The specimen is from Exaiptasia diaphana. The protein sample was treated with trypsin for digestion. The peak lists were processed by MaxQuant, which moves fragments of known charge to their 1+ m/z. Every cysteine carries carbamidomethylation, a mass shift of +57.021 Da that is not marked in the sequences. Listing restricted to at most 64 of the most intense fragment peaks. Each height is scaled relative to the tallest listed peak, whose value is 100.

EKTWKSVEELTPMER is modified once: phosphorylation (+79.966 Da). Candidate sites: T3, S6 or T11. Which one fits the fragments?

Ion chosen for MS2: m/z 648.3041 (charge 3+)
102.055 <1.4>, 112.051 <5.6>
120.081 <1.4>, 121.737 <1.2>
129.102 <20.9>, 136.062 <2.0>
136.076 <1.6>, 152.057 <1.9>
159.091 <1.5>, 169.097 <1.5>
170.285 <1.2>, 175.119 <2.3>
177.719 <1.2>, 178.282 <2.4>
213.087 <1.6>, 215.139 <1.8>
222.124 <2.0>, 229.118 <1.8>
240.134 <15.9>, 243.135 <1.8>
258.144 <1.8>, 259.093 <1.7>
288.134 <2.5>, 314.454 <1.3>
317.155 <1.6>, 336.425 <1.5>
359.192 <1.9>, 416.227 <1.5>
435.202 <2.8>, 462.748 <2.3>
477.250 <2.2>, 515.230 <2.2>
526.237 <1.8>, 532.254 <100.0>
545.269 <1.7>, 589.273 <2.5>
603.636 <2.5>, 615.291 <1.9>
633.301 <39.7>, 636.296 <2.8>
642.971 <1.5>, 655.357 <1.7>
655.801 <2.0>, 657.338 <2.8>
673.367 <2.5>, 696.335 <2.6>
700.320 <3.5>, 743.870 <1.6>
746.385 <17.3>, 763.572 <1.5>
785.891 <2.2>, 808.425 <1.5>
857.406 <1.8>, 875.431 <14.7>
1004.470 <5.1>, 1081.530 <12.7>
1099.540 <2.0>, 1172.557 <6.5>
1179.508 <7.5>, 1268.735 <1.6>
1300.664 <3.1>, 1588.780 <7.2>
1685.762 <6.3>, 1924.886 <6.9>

Placement on S6 fits b3 at 359.192, b4 at 545.269 and b5 at 673.367; placement on T3 does not. What is seen for y5 at 633.301, y6 at 746.385 and y7 at 875.431 fits S6 and does not fit T11. Answer: S6 (EKTWKS(+79.97)VEELTPMER).

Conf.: high, 99%
Annotated peaks:
532.254: y4
633.301: y5
746.385: y6
240.134: b2-H2O
875.431: y7
1179.508: b9-H2O
1172.557: y10-H3PO4
1685.762: y13
1004.470: y8
1300.664: y11-H3PO4
435.202: y3
657.338: b11-H3PO4^2
288.134: int. TW
673.367: b5
175.119: y1
515.230: y4-NH3
655.801: b10^2
1099.540: b9-H3PO4
359.192: b3
615.291: y5-H2O
229.118: int. VE
215.139: int. LT
243.135: int. EL
258.144: b2
545.269: b4
259.093: int. EE
655.357: b5-H2O
743.870: y12-H3PO4^2
317.155: y5^2
416.227: int. KTW
159.091: immonium W
102.055: a1